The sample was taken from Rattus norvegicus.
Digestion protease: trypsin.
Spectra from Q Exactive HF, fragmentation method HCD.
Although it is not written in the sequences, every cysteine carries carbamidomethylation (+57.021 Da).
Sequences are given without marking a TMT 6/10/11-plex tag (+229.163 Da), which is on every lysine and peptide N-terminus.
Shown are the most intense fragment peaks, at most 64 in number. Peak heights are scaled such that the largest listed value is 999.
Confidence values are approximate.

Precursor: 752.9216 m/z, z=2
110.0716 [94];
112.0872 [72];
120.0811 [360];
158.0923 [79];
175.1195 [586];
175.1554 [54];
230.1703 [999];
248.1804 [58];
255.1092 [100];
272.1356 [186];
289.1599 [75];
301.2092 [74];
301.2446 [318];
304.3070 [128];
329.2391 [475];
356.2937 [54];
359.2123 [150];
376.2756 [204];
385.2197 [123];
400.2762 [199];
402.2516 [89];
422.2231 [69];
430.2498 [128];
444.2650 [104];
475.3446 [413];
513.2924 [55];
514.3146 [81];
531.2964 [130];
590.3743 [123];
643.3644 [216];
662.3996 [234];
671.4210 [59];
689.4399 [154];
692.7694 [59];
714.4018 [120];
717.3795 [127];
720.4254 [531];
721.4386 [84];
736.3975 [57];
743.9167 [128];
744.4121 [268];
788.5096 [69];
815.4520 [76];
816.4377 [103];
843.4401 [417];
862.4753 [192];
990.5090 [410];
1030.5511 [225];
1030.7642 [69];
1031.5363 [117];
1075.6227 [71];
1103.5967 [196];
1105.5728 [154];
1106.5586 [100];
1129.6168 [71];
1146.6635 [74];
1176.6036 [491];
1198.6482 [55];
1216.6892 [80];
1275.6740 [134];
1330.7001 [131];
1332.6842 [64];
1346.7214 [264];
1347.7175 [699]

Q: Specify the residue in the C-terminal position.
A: Residue: arginine (R).

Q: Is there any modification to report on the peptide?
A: No, there is none to report.

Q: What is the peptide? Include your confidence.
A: VANEAEFILNR, 0.99

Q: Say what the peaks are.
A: intact tag (230.1703), y1 (175.1195), y10 (1176.6036), b1 (329.2391), b6 (843.4401), b7 (990.5090), F immonium (120.0811), a1 (301.2446), precursor-NH3^2 (744.4121), y5 (662.3996), b4 (643.3644), b2 (400.2762), b8 (1103.5967), y7 (862.4753), y2-NH3 (272.1356), y9 (1105.5728), b10 (1330.7001), precursor-H2O^2 (743.9167), y3-NH3 (385.2197), b5 (714.4018), y3 (402.2516), b3 (514.3146), b9 (1216.6892), y1-NH3 (158.0923), a6 (815.4520), y2 (289.1599), R-NH3 immonium (112.0872), b9-H2O (1198.6482)
Probably mixed in: EATWVVDVK (2+), giving y1 (376.2756), b2 (430.2498), y2 (475.3446), b3 (531.2964), y3 (590.3743), y4 (689.4399), b4 (717.3795), y5 (788.5096), b8 (1129.6168)